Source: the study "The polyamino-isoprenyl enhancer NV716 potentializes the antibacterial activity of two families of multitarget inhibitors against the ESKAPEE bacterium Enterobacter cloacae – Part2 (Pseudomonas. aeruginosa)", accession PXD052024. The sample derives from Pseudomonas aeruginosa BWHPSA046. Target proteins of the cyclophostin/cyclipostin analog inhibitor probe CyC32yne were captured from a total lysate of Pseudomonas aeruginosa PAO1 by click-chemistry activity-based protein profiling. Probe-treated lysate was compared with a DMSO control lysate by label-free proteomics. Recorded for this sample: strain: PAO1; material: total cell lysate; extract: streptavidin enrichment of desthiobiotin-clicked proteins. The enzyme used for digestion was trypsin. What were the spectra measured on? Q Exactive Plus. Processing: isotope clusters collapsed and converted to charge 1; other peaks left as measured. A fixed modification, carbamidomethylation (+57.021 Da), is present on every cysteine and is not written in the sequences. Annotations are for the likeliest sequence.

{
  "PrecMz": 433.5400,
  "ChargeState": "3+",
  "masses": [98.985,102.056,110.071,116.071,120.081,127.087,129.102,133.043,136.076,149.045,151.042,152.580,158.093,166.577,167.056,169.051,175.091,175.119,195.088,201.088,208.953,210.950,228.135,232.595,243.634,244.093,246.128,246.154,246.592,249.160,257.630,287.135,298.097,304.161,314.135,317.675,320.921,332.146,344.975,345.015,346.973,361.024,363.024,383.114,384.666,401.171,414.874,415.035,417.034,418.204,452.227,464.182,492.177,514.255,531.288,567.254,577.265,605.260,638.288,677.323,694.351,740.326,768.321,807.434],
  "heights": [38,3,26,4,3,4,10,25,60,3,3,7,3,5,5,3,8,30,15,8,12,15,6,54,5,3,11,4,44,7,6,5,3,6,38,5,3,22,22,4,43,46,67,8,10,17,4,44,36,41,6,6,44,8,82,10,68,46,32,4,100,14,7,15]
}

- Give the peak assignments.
  y5 (694.351); y4 (531.288); a5 (577.265); imm Y (136.076); b5 (605.260); b4 (492.177); b4 2+ (246.592); y3 (418.204); b3-H2O (314.135); y1 (175.119); imm H (110.071); imm C(cam) (133.043); b3 (332.146); b2 (195.088); y6 (807.434); a6 (740.326); b6 2+ (384.666); b6 (768.321); internal LN (228.135); y2 (304.161); a4 (464.182); y2-NH3 (287.135); b3 2+ (166.577); y5-NH3 (677.323); imm E (102.056); y1-NH3 (158.093); internal HC (298.097); internal NE (244.093)

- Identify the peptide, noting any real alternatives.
  HGHCLYLNER
Confidence in the match: 99%

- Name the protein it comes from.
  Biotin carboxylase (F7R07_16550, A0A643I4R2), residues 224 to 233 (not unique: other genes encoding it, 8).

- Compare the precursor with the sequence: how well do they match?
  A theoretical m/z of 433.5401 puts the error at -0.3 ppm.

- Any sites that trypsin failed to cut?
  Count: 0.